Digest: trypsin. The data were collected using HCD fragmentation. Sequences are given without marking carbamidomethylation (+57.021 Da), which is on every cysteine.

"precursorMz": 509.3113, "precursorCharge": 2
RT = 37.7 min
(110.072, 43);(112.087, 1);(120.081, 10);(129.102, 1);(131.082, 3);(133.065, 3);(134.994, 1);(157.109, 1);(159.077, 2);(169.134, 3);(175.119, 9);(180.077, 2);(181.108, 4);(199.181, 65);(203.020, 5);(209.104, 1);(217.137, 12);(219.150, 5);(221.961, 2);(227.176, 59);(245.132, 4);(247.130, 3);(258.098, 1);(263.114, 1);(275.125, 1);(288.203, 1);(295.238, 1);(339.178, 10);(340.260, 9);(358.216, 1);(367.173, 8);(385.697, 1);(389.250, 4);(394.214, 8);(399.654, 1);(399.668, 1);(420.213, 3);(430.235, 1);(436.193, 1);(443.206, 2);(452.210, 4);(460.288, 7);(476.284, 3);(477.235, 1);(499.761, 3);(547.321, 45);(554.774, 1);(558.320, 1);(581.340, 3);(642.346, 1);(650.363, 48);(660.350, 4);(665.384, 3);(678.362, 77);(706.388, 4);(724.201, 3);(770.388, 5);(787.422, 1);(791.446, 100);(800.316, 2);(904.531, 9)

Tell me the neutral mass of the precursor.
It comes to 1016.608 Da, via (m/z − 1.00728) × 2.

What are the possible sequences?
1) LLIMSATLR	near certain

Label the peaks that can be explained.
ion	m/z
R-NH3 immonium	112.087
int(SA-CO)	131.082
y1-H2O	157.109
int(SA)	159.077
y1	175.119
a2	199.181
int(IM-CO)	217.137
b2	227.176
int(IM)	245.132
y2	288.203
b3	340.260
int(LIM)	358.216
y3	389.250
y4	460.288
y5	547.321
y6-H2O	660.350
y6	678.362
y7	791.446
y8	904.531

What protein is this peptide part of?
Probable ATP-dependent RNA helicase DHX37 (DHX37, Q8IY37), residues 404 to 412.